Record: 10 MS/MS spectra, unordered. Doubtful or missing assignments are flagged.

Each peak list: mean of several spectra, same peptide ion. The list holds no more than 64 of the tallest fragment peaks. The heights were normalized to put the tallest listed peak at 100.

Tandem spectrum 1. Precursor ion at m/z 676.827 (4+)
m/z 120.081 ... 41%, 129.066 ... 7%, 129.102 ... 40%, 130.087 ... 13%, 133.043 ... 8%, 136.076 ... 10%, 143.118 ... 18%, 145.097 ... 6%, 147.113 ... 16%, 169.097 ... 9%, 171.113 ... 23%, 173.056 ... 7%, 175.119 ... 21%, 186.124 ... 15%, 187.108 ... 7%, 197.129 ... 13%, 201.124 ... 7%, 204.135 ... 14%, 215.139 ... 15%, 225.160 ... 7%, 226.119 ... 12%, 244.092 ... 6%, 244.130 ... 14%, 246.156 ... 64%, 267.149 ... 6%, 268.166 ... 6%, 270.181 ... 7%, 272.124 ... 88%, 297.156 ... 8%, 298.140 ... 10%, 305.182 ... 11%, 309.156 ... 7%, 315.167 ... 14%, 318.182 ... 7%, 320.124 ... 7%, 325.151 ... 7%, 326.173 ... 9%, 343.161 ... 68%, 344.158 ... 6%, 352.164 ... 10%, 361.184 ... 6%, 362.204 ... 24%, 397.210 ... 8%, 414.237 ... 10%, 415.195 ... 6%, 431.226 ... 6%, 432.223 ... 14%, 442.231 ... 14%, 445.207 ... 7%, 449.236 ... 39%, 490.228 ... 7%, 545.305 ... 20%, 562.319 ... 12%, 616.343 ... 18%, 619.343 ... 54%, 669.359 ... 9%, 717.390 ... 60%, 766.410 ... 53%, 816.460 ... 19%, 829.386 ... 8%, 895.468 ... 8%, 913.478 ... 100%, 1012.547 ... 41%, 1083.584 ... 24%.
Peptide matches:
- TDGKPAVC[Carbamidomethyl]MAC[Carbamidomethyl]SGPGATNLVTAIADAR, probability 90%
Identified fragments:
  175.119 y1
  246.156 y2
  361.184 y3
  432.223 y4
  545.305 y5
  616.343 y6
  717.390 y7
  816.460 y8
  669.359 b7
  829.386 b8
  415.195 b8++
  344.158 y3-NH3
  226.119 int PGA
  268.166 int PAV
  133.043 Imm-C(cam)

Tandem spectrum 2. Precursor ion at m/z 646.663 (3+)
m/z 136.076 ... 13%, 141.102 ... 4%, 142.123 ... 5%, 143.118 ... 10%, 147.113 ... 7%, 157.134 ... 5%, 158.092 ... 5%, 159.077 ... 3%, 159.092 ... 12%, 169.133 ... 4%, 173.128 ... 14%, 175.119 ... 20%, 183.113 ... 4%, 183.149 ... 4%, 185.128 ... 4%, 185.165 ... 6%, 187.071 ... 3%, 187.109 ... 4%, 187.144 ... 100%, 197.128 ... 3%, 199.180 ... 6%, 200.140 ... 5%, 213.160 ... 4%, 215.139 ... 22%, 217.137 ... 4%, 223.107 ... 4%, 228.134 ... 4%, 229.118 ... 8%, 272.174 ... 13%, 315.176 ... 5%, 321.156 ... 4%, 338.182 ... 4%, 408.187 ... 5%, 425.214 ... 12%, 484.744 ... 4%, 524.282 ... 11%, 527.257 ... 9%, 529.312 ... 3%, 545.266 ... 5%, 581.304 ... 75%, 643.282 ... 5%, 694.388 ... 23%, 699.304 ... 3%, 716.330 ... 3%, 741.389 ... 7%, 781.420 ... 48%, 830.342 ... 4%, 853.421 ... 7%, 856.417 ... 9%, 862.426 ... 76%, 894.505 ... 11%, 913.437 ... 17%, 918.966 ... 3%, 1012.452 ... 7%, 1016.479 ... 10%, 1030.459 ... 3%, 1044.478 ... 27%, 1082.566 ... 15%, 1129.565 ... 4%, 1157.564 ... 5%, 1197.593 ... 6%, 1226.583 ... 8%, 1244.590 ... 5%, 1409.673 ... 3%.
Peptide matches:
- TIGTRPDN[Deamidated]GMLSLGVSYR, probability 99%
Identified fragments:
  175.119 y1
  338.182 y2
  425.214 y3
  524.282 y4
  581.304 y5
  694.388 y6
  781.420 y7
  894.505 y8
  1082.566 y10
  1197.593 y11
  1409.673 y13
  862.426 y16++
  918.966 y17++
  215.139 b2
  529.312 b5
  741.389 b7
  856.417 b8
  913.437 b9
  1044.478 b10
  1157.564 b11
  1244.590 b12
  158.092 y1-NH3
  321.156 y2-NH3
  408.187 y3-NH3
  853.421 y16-H2O++
  197.128 b2-H2O
  1226.583 b12-H2O
  187.144 a2
  1016.479 a10
  1129.565 a11
  159.077 int GT
  187.109 int VS
  315.176 int GTR
  136.076 Imm-Y

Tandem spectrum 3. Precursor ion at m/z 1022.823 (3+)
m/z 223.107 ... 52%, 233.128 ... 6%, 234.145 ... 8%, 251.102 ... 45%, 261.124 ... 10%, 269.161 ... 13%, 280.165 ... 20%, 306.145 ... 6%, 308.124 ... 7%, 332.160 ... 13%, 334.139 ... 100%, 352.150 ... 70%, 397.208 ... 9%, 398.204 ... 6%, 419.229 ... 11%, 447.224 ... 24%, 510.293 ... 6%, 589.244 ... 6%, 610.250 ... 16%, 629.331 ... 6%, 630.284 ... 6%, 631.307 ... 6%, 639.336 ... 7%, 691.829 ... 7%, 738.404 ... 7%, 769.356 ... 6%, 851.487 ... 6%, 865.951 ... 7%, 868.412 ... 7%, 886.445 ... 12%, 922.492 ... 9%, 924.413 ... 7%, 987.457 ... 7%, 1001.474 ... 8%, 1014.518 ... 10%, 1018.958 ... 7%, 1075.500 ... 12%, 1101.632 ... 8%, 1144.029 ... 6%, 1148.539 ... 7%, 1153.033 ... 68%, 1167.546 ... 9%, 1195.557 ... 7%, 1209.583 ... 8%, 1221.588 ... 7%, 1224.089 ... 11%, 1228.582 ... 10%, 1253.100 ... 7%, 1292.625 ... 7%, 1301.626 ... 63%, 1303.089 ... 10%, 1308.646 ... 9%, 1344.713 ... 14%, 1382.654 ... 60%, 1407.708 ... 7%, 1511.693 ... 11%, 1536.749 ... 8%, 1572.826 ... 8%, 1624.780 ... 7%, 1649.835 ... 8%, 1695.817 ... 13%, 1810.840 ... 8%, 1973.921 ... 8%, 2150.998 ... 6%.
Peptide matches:
- SYTLPSLPYAYDALEPHFDKQTMEIH, probability 99%
Identified fragments:
  269.161 y2
  398.204 y3
  886.445 y7
  1001.474 y8
  1148.539 y9
  1382.654 y11
  691.829 y11++
  1511.693 y12
  1624.780 y13
  1695.817 y14
  1810.840 y15
  1973.921 y16
  987.457 y16++
  1153.033 y19++
  1209.583 y20++
  1253.100 y21++
  1301.626 y22++
  251.102 b2
  352.150 b3
  1144.029 y19-H2O++
  1292.625 y22-H2O++
  334.139 b3-H2O
  447.224 b4-H2O
  631.307 b6-H2O
  223.107 a2
  233.128 int PY-CO
  261.124 int PY
  332.160 int PYA
  610.250 int PYAYD
  629.331 int PSLPYA

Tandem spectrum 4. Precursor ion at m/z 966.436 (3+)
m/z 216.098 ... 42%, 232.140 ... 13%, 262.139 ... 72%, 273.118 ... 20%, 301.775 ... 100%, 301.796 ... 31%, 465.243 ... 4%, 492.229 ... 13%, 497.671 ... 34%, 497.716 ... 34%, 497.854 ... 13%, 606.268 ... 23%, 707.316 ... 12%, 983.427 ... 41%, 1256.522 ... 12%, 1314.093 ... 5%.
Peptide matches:
- TNGPLNEQLHERHDASDFETNTEDK, probability 90%
Identified fragments:
  262.139 y2
  492.229 y4
  606.268 y5
  707.316 y6
  983.427 y8
  1256.522 y11
  216.098 b2
  273.118 b3
  465.243 b5-H2O

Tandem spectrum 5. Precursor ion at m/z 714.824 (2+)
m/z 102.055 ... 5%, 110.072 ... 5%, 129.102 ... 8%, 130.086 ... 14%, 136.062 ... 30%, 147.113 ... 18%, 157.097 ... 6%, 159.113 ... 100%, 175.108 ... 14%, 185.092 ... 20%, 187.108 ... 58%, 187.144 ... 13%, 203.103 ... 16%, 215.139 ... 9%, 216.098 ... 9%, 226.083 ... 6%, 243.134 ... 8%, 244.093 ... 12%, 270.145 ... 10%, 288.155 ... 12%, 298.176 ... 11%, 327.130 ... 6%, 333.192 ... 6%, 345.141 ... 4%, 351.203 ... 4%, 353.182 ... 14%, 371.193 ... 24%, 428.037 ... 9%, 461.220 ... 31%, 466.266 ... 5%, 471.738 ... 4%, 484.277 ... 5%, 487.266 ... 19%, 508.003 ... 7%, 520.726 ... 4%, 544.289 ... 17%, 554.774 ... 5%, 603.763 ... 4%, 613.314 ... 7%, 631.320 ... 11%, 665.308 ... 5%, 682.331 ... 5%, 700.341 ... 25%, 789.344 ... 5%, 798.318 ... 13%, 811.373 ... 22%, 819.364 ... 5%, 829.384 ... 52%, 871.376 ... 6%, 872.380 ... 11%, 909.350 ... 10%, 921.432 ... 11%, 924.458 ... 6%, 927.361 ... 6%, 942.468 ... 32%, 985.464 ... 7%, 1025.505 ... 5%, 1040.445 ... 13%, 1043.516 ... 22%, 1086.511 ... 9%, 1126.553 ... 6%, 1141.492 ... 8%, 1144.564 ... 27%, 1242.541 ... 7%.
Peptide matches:
- SVTTLESS[Phospho]GPGWK, probability 65%
- SVTTLES[Phospho]SGPGWK, probability 35%
These differ only in where the modification sits.
Identified fragments (top candidate):
  147.113 y1
  333.192 y2
  487.266 y4
  544.289 y5
  798.318 y7
  927.361 y8
  1040.445 y9
  520.726 y9++
  1141.492 y10
  1242.541 y11
  187.108 b2
  288.155 b3
  129.102 y1-H2O
  130.086 y1-NH3
  829.384 y8-H3PO4
  909.350 y8-H2O
  942.468 y9-H3PO4
  471.738 y9-H3PO4++
  1043.516 y10-H3PO4
  1144.564 y11-H3PO4
  270.145 b3-H2O
  371.193 b4-H2O
  484.277 b5-H2O
  613.314 b6-H2O
  159.113 a2
  175.108 int TT-CO
  185.092 int TT-H2O
  187.144 int TL-CO
  203.103 int TT
  215.139 int TL
  243.134 int LE
  102.055 Imm-E

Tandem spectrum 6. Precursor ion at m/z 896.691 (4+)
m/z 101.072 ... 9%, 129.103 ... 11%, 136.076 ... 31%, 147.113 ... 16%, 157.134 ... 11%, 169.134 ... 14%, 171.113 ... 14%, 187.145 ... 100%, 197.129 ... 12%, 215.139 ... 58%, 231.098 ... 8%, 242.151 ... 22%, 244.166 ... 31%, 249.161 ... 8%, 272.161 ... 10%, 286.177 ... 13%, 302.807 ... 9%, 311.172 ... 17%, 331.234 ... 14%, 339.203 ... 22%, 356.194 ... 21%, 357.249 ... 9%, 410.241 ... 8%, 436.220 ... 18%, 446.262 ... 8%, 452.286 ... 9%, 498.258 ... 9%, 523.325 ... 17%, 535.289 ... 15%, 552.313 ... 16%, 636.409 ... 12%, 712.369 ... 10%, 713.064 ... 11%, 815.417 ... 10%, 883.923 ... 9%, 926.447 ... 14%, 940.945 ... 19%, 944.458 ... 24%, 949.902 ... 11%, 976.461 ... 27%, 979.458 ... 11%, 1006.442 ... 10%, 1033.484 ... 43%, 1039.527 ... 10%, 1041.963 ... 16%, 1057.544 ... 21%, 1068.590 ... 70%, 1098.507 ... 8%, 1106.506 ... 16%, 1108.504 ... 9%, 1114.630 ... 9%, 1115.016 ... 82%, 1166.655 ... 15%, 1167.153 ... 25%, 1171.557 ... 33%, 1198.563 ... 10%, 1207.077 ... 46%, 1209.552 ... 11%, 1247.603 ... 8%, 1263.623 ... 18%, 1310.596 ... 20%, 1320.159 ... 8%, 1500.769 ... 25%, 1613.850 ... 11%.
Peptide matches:
- TLATELADELLAIYN[Deamidated]ANYQSEYRVEHEDIAK, probability 90%
Identified fragments:
  147.113 y1
  331.234 y3
  446.262 y4
  712.369 y6
  883.923 y14++
  940.945 y15++
  976.461 y16++
  215.139 b2
  286.177 b3
  815.417 b8
  944.458 b9
  1057.544 b10
  129.103 y1-H2O
  1106.506 y18-H2O++
  1198.563 y20-H2O++
  197.129 b2-H2O
  498.258 b5-H2O
  926.447 b9-H2O
  1039.527 b10-H2O
  187.145 a2
  101.072 Imm-Q
  136.076 Imm-Y

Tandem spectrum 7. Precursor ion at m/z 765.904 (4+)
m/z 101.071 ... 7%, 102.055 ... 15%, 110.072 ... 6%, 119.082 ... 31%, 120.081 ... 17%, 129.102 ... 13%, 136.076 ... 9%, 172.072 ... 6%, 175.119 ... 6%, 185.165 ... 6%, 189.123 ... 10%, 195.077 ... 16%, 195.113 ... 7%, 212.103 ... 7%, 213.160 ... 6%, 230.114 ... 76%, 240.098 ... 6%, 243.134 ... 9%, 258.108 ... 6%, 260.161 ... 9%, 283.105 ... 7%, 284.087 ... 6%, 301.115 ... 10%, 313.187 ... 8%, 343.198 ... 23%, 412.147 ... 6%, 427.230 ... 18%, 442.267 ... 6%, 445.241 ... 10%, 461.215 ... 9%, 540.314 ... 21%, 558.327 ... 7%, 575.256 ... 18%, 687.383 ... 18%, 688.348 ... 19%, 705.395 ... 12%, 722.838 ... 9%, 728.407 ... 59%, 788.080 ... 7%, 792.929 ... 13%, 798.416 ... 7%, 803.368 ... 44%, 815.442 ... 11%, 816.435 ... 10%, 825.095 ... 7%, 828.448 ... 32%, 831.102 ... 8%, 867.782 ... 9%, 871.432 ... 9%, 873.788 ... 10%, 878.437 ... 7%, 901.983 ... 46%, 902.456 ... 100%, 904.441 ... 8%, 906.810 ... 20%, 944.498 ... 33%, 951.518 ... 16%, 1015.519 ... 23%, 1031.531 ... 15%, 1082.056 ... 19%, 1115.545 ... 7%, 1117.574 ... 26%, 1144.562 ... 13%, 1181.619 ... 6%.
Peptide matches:
- TQLVEQKATC[Carbamidomethyl]VFAEPQFRPAVVESVAR, probability 99%
Identified fragments:
  175.119 y1
  728.407 y13++
  792.929 y14++
  828.448 y15++
  901.983 y16++
  951.518 y17++
  1031.531 y18++
  1082.056 y19++
  1117.574 y20++
  1181.619 y21++
  788.080 y21+++
  873.788 y23+++
  906.810 y24+++
  944.498 y25+++
  230.114 b2
  343.198 b3
  442.267 b4
  212.103 b2-H2O
  185.165 int LV-CO
  213.160 int LV
  240.098 int EQ-H2O
  258.108 int EQ
  461.215 int KATC[Carbamidomethyl]
  101.071 Imm-Q
  102.055 Imm-E
  120.081 Imm-F

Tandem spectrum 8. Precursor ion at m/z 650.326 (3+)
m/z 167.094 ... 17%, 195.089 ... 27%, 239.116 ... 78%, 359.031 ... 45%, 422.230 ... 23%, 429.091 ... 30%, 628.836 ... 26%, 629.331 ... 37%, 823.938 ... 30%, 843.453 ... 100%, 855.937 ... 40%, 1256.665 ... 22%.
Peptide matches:
- THM[Oxidation]AVHPMGKPAVTHYR, probability 60%
- none of these, probability 40%
Identified fragments:
  843.453 y7
  422.230 y7++
  1256.665 y11
  628.836 y11++
  855.937 y15++
  239.116 b2
  823.938 y15-CH4SO++
  629.331 y11++ M+1

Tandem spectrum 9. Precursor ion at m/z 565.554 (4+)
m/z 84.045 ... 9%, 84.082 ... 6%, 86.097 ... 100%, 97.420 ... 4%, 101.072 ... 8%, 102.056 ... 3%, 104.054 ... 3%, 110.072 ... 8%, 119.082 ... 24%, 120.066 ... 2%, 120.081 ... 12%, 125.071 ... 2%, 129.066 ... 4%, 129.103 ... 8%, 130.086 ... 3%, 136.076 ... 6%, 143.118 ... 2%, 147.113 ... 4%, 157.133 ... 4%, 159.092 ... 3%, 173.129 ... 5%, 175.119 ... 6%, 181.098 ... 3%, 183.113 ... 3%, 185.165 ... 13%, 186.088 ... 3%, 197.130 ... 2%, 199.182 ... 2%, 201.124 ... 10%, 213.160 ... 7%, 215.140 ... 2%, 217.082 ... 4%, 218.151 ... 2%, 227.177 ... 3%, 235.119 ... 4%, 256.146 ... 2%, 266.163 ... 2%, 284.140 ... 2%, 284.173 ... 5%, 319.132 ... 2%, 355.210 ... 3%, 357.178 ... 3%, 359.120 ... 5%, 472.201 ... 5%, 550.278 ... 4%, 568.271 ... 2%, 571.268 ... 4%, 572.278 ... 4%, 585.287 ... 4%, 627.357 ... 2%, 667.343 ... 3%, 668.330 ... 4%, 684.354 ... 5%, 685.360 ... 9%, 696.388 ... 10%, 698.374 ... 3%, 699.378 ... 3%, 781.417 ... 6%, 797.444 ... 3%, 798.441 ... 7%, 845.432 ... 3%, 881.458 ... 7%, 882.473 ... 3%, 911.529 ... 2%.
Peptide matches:
- TN[Deamidated]VPHIFAIGDIVGQPMLAHK, probability 90%
Identified fragments:
  147.113 y1
  284.173 y2
  355.210 y3
  696.388 y6
  217.082 b2
  881.458 b8
  129.103 y1-H2O
  130.086 y1-NH3
  266.163 y2-H2O
  357.178 int AIGD
  550.278 int PMLAH
  84.045 Imm-Q-NH3
  84.082 Imm-K-NH3
  86.097 Imm-L/I
  101.072 Imm-Q
  104.054 Imm-M
  110.072 Imm-H
  120.081 Imm-F
  882.473 b8 M+1

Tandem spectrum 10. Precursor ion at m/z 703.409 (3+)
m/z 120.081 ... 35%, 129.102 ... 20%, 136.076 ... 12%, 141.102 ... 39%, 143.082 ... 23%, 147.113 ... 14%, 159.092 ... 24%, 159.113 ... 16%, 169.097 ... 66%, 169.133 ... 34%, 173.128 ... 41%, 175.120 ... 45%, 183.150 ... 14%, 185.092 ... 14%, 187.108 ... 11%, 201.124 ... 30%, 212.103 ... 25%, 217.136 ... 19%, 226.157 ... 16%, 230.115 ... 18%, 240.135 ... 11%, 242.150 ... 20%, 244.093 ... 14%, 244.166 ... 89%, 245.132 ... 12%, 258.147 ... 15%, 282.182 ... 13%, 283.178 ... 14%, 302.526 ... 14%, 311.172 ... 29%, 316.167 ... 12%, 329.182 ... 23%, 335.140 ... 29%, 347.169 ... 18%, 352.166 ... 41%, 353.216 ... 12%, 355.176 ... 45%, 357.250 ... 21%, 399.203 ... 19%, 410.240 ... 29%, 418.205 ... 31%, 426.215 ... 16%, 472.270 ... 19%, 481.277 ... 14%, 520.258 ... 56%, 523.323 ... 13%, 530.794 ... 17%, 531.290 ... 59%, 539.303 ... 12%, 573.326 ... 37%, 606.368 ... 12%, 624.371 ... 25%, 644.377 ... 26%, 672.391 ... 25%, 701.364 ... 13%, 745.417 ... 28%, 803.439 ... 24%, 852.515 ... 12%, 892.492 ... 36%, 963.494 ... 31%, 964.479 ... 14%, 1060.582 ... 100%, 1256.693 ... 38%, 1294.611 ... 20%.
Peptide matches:
- TVGAVLTPLPVPAFTLIAGDR, probability 99%
Identified fragments:
  175.120 y1
  347.169 y3
  418.205 y4
  531.290 y5
  644.377 y6
  745.417 y7
  892.492 y8
  1060.582 y10
  530.794 y10++
  1256.693 y12
  201.124 b2
  258.147 b3
  329.182 b4
  852.515 b9
  240.135 b3-H2O
  311.172 b4-H2O
  410.240 b5-H2O
  523.323 b6-H2O
  624.371 b7-H2O
  173.128 a2
  141.102 int PA-CO
  169.097 int PA
  242.150 int IAG
  244.093 int AGD
  316.167 int PAF
  120.081 Imm-F

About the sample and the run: Species: Escherichia coli. How were the ions fragmented? By HCD.